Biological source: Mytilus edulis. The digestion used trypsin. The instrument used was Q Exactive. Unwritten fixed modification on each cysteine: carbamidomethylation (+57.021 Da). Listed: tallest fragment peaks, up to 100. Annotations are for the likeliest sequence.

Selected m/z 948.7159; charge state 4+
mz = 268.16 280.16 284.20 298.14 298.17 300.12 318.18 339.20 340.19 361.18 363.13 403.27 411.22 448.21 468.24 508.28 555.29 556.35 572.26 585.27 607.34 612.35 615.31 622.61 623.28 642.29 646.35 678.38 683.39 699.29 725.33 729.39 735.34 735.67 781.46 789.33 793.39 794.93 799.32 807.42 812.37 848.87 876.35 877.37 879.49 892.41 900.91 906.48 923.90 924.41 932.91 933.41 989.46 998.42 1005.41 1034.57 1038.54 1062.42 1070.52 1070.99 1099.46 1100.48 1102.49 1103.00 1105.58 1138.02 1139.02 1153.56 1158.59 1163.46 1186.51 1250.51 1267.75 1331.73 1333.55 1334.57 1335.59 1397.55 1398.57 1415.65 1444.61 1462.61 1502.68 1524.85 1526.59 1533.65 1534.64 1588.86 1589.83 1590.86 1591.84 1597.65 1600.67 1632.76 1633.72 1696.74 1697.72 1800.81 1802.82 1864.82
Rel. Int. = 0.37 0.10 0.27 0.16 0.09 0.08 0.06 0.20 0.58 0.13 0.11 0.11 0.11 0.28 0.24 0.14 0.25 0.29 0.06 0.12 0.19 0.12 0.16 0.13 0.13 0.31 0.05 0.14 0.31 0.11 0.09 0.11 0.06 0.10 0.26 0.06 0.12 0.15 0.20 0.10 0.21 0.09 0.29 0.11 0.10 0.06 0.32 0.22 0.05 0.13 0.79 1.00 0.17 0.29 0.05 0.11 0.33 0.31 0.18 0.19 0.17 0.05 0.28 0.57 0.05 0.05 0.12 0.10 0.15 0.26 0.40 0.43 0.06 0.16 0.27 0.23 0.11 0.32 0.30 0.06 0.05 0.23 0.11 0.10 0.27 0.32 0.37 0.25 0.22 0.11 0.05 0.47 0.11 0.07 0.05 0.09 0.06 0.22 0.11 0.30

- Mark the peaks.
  [(268.16, "PAV internal"), (280.16, "PSI-H2O internal"), (284.20, "b3+"), (298.14, "APE internal"), (298.17, "PSI internal"), (318.18, "GLF internal"), (339.20, "PAVA internal"), (340.19, "PEL internal"), (361.18, "y3+"), (363.13, "SQM[Oxidation] internal"), (411.22, "APEL internal"), (448.21, "y4+"), (468.24, "PAVAE internal"), (508.28, "PELPA internal"), (555.29, "PSIWA internal"), (585.27, "y5+"), (607.34, "PELPAV internal"), (615.31, "PAVAEF internal"), (642.29, "y6+"), (646.35, "b6+"), (699.29, "y13++"), (725.33, "y7-CH4SO+"), (729.39, "b7-CH4SO+"), (735.34, "y21+++"), (789.33, "y7+"), (793.39, "b7+"), (794.93, "b14++"), (799.32, "y15++"), (848.87, "y16++"), (876.35, "y8+"), (900.91, "y18-CH4SO++"), (906.48, "b8+"), (923.90, "y18-H2O++"), (924.41, "y18-NH3++"), (932.91, "y18++"), (933.41, "y18++ 13C"), (989.46, "y19++"), (998.42, "y10-CH4SO+"), (1005.41, "y9+"), (1034.57, "b9+"), (1062.42, "y10+"), (1102.49, "y21++"), (1103.00, "y21++ 13C"), (1138.02, "y22++"), (1163.46, "y11+"), (1186.51, "y12-CH4SO+"), (1250.51, "y12+"), (1331.73, "b12+"), (1397.55, "y13+"), (1462.61, "y14-CH4SO+"), (1524.85, "b14-CH4SO+"), (1533.65, "y15-CH4SO+"), (1534.64, "y15-CH4SO+ 13C"), (1588.86, "b14+"), (1597.65, "y15+"), (1696.74, "y16+"), (1800.81, "y18-CH4SO+"), (1802.82, "y33-NH3++"), (1864.82, "y18+")]

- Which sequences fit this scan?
  LGLFSQM[Oxidation]IKPSIWAPELPAVAEFSTGESM[Oxidation]GHSADR
Certainty: almost certain, 99%

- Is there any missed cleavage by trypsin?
  There are none.